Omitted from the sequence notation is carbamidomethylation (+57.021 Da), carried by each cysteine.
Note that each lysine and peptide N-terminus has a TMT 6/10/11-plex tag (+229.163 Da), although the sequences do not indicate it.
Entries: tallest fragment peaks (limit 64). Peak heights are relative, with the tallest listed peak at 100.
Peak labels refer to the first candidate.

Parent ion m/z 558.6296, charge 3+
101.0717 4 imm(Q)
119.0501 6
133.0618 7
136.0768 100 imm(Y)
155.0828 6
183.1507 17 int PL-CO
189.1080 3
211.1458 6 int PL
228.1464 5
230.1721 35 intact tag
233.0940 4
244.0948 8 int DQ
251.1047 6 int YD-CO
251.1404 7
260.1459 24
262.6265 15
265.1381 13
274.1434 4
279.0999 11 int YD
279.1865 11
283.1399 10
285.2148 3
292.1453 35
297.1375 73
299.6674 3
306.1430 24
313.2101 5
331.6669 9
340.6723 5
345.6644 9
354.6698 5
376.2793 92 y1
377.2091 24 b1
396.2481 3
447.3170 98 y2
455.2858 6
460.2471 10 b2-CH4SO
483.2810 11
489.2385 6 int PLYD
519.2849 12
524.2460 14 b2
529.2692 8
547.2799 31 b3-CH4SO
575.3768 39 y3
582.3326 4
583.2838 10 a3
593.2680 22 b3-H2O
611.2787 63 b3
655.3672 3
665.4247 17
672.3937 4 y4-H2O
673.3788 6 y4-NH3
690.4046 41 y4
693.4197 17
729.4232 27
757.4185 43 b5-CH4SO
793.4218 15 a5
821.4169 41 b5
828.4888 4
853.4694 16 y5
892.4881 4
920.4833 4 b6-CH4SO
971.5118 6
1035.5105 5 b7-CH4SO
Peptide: M(ox)M(ox)SPLYDQAK [0.99]
Mods: oxidation on M1 and oxidation on M2 | Precursor error: +5.9 ppm | Explained intensity: 65% | Cleavages seen: 8 of 9 | Protein match: Cysteine desulfurase IscS (iscS, B8FQR1) | Organism: Desulfitobacterium hafniense | Neutral mass: 1672.867 Da

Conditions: Taxon: Desulfitobacterium hafniense DCB-2. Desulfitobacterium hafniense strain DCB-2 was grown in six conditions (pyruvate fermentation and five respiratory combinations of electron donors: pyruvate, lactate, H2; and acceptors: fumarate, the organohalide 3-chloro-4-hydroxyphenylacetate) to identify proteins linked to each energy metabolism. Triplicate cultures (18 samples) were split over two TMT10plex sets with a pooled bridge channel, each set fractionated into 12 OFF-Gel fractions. Sample conditions: strain: DCB-2; material: cells; extract: OFF-Gel peptide fraction; fraction: 07. Proteolysis: trypsin. Precursors were fragmented using HCD; instrument: Orbitrap Fusion Lumos.